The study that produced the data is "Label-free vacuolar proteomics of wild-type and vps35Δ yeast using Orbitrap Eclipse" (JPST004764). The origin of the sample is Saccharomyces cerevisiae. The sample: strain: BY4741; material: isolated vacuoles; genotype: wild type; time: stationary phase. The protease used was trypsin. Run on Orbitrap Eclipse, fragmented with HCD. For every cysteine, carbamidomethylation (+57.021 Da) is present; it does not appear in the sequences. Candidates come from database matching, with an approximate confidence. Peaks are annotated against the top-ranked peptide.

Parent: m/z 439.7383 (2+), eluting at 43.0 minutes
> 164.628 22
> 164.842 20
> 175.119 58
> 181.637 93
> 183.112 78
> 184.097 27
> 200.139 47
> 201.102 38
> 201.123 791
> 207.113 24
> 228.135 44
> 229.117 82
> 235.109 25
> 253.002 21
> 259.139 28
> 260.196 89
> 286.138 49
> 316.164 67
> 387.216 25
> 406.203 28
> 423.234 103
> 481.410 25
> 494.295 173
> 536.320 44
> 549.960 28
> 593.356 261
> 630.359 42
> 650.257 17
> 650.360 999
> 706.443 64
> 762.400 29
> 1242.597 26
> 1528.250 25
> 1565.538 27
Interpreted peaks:
y1: 175.119
a2: 201.123
int. LGG: 228.135
b2: 229.117
y2-NH3: 259.139
b3: 286.138
y3-NH3: 406.203
y3: 423.234
y4: 536.320
y6: 650.360
Possible sequences:
  DLGGLFTR	98%
Mass error: -4.2 ppm
Intensity explained: 63%
Backbone bonds with an ion: 5 of 7
Protein match: Uncharacterized vacuolar membrane protein YNL115C (YNL115C, P53925)
Position in protein: 426-433
Cleavage: one end was not made by the enzyme